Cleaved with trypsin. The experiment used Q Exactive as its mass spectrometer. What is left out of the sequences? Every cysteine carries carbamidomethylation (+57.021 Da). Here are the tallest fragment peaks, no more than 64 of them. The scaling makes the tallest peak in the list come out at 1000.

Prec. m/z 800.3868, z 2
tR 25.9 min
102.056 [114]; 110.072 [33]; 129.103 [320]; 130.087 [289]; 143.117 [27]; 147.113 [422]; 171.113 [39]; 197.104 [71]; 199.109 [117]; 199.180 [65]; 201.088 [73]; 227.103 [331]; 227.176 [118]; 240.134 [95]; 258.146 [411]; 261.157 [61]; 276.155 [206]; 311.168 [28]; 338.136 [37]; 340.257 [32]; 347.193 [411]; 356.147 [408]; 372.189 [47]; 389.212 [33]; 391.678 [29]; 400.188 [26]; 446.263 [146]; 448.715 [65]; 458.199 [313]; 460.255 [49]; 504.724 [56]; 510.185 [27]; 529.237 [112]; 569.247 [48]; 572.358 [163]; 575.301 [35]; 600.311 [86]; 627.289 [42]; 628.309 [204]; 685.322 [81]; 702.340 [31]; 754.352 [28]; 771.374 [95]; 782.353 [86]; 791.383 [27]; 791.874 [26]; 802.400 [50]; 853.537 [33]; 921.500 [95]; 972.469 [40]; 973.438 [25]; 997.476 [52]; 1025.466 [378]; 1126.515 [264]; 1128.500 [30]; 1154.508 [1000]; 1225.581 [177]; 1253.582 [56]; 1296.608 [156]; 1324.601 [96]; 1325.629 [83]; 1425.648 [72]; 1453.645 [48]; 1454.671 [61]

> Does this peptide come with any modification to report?
None to report.

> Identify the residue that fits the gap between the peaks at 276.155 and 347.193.
Taking the difference yields 71.038, in agreement with alanine (A), residue mass 71.037.

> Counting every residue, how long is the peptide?
Residue count: 15.

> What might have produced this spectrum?
GREDAVGNPEEVAEK (high, 99%)

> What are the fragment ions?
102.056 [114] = E immonium; 110.072 [33] = unassigned; 129.103 [320] = y1-H2O; 130.087 [289] = y1-NH3; 143.117 [27] = internal AV-CO; 147.113 [422] = y1; 171.113 [39] = internal AV; 197.104 [71] = b2-NH3; 199.109 [117] = internal PE-CO; 199.180 [65] = unassigned; 201.088 [73] = internal AE; 227.103 [331] = internal PE; 227.176 [118] = unassigned; 240.134 [95] = unassigned; 258.146 [411] = y2-H2O; 261.157 [61] = unassigned; 276.155 [206] = y2; 311.168 [28] = unassigned; 338.136 [37] = internal PEE-H2O; 340.257 [32] = unassigned; 347.193 [411] = y3; 356.147 [408] = internal PEE; 372.189 [47] = unassigned; 389.212 [33] = unassigned; 391.678 [29] = b8-NH3^2+; 400.188 [26] = b8^2+; 446.263 [146] = y4; 448.715 [65] = b9^2+; 458.199 [313] = b4; 460.255 [49] = unassigned; 504.724 [56] = b10-NH3^2+; 510.185 [27] = unassigned; 529.237 [112] = b5; 569.247 [48] = b11-NH3^2+; 572.358 [163] = unassigned; 575.301 [35] = y5; 600.311 [86] = a6; 627.289 [42] = b12^2+; 628.309 [204] = b6; 685.322 [81] = b7; 702.340 [31] = unassigned; 754.352 [28] = unassigned; 771.374 [95] = unassigned; 782.353 [86] = b8-NH3; 791.383 [27] = parent-H2O^2+; 791.874 [26] = parent-NH3^2+; 802.400 [50] = unassigned; 853.537 [33] = unassigned; 921.500 [95] = unassigned; 972.469 [40] = y9; 973.438 [25] = unassigned; 997.476 [52] = a10; 1025.466 [378] = b10; 1126.515 [264] = a11; 1128.500 [30] = unassigned; 1154.508 [1000] = b11; 1225.581 [177] = a12; 1253.582 [56] = b12; 1296.608 [156] = unassigned; 1324.601 [96] = b13; 1325.629 [83] = unassigned; 1425.648 [72] = unassigned; 1453.645 [48] = b14; 1454.671 [61] = unassigned